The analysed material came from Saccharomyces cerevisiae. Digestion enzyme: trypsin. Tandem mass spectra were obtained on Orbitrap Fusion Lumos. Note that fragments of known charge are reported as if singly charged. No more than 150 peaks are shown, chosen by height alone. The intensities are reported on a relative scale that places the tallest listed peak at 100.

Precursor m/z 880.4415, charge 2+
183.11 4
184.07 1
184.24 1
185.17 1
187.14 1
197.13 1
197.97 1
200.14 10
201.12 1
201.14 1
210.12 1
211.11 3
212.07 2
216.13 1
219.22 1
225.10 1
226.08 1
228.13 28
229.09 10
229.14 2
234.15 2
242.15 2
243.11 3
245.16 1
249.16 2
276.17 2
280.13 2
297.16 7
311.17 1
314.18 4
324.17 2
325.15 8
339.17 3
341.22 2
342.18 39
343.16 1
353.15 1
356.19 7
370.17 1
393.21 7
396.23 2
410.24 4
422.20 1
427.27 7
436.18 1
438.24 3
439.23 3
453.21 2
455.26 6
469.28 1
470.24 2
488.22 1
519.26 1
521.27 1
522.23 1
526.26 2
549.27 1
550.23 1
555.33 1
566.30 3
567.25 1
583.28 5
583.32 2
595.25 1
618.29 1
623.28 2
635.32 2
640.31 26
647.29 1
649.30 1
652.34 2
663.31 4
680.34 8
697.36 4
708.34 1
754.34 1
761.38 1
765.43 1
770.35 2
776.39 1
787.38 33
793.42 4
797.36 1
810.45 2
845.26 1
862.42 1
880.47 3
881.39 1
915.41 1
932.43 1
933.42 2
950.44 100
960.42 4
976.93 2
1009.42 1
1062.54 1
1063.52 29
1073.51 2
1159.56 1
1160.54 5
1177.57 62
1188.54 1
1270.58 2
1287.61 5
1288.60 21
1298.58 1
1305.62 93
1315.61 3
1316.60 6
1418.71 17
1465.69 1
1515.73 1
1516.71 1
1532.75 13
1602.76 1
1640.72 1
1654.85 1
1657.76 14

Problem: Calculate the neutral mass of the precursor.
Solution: Subtract 1.00728 from the m/z and multiply the result by 2: 1758.868 Da.

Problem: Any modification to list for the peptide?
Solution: Modifications to report: none.

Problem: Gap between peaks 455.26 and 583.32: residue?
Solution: Measured gap 128.06 versus residue mass 128.06: a match to glutamine (Q).

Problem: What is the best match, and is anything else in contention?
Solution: INNIQNIYFGGSYTR
Estimated confidence: 99%

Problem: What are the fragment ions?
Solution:
200.14	a(2)
201.14	a(2)+i
210.12	b(2)-H2O
211.11	b(2)-NH3
228.13	b(2)
229.09	int. NN
229.14	b(2)+i
242.15	int. IQ
243.11	int. QN
276.17	y(2)
314.18	a(3)
324.17	b(3)-H2O
325.15	b(3)-NH3
342.18	b(3)
356.19	int. NIQ
422.20	y(3)-NH3
427.27	a(4)
438.24	b(4)-NH3
439.23	y(3)
455.26	b(4)
469.28	int. IQNI
470.24	int. NNIQ
519.26	int. QNIY
526.26	y(4)
555.33	a(5)
566.30	b(5)-NH3
583.28	y(5)
583.32	b(5)
623.28	y(6)-NH3
640.31	y(6)
680.34	b(6)-NH3
697.36	b(6)
770.35	y(7)-NH3
787.38	y(7)
793.42	b(7)-NH3
810.45	b(7)
932.43	y(8)-H2O
933.42	y(8)-NH3
950.44	y(8)
1063.52	y(9)
1159.56	y(10)-H2O
1160.54	y(10)-NH3
1177.57	y(10)
1287.61	y(11)-H2O
1288.60	y(11)-NH3
1305.62	y(11)
1418.71	y(12)
1515.73	y(13)-NH3
1532.75	y(13)

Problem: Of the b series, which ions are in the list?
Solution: b2, b3, b4, b5, b6 and b7.